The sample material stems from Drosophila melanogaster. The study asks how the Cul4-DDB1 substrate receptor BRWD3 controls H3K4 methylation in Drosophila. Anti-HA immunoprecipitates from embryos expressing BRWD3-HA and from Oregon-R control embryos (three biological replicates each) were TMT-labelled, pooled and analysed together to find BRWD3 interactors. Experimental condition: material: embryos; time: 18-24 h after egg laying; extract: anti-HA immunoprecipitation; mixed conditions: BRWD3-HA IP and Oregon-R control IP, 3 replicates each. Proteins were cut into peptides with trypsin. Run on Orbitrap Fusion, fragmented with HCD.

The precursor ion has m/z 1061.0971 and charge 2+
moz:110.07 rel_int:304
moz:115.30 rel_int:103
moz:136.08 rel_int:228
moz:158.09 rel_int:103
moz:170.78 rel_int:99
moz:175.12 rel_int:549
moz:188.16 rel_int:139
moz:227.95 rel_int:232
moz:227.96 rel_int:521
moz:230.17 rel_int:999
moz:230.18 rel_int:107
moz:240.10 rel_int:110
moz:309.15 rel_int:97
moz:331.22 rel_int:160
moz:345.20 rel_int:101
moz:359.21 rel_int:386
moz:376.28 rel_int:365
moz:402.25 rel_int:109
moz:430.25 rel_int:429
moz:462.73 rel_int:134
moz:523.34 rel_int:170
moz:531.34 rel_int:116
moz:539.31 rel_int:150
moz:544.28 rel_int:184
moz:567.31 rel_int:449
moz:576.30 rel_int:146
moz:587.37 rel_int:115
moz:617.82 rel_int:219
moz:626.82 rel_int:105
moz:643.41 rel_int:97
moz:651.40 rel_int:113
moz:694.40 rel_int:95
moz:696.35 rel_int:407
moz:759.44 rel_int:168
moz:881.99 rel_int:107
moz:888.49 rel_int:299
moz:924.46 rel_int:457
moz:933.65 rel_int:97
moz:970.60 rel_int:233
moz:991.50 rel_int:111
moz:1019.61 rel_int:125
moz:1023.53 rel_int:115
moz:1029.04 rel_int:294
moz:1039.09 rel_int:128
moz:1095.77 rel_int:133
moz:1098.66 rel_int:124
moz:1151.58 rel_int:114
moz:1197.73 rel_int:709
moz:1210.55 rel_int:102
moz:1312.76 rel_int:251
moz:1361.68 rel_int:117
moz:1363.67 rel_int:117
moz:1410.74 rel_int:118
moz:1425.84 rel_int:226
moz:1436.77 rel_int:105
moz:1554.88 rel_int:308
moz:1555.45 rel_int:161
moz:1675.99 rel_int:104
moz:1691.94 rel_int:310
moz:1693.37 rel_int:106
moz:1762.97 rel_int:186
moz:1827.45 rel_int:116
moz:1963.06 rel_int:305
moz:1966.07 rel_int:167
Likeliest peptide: (tmt)-EAHELDVQTAIGGIAVLR, 0.99
PTMs: a TMT 6/10/11-plex tag on the N-terminus; Theoretical neutral mass: 2120.1793 Da; Precursor mass error: +0.2 ppm; Intensity explained: 55%; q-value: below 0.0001; Stretches of unproven order: A10-L17
Labelled peaks:
mz,ion
110.07,imm(H)
158.09,y1-NH3
175.12,y1
230.17,cleaved tag
331.22,a1
359.21,b1
402.25,a2
430.25,b2
539.31,a3
567.31,b3
617.82,b9-H2O^2
626.82,b9^2
696.35,b4
881.99,y17^2
924.46,b6
970.60,y10
1023.53,b7
1098.66,y11
1151.58,b8
1197.73,y12
1312.76,y13
1425.84,y14
1554.88,y15
1691.94,y16
1762.97,y17